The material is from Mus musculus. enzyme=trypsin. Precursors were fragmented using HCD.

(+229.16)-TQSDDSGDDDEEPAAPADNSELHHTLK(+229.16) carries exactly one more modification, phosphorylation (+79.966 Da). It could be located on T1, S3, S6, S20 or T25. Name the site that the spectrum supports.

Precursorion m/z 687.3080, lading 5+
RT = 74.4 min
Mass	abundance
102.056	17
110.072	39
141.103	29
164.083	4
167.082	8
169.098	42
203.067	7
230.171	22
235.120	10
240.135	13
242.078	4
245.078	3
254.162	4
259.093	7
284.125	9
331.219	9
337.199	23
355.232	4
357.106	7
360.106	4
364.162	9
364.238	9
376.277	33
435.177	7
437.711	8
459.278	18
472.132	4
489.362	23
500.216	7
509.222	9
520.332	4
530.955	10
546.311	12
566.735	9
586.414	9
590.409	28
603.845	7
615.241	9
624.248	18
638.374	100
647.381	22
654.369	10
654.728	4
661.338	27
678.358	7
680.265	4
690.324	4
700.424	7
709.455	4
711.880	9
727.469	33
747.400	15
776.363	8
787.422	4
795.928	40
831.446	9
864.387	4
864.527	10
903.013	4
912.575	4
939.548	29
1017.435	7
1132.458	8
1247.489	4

The modification is located at S6, i.e. (+229.16)-TQSDDS(+79.97)GDDDEEPAAPADNSELHHTLK(+229.16). The modification must be on S6, not on S3, to fit b3 at 546.311, b4 at 661.338 and b5 at 776.363. Modification at S6 explains b2 at 459.278, b3 at 546.311 and b4 at 661.338; modification at T1 does not. Take y9++ at 654.369, y11++ at 747.400 and y12++ at 795.928: this evidence fits S6 and not S20.

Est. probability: 99%
Labelled peaks: 102.056 -> immonium E; 110.072 -> immonium H; 141.103 -> internal-PA-CO; 169.098 -> internal-PA; 203.067 -> internal-SD; 230.171 -> whole tag; 240.135 -> internal-PAA; 245.078 -> internal-DE; 259.093 -> internal-EE; 284.125 -> internal-PAD; 331.219 -> b1; 355.232 -> y4-H2O++; 360.106 -> internal-DDE; 364.238 -> y4++; 376.277 -> y1; 459.278 -> b2; 489.362 -> y2; 530.955 -> y12+++; 546.311 -> b3; 590.409 -> y3; 654.369 -> y9++; 661.338 -> b4; 709.455 -> y4-H2O; 711.880 -> y10++; 727.469 -> y4; 747.400 -> y11++; 776.363 -> b5; 787.422 -> y12-NH3++; 795.928 -> y12++; 831.446 -> y13++; 864.527 -> y5; 1017.435 -> b8-H3PO4; 1132.458 -> b9-H3PO4; 1247.489 -> b10-H3PO4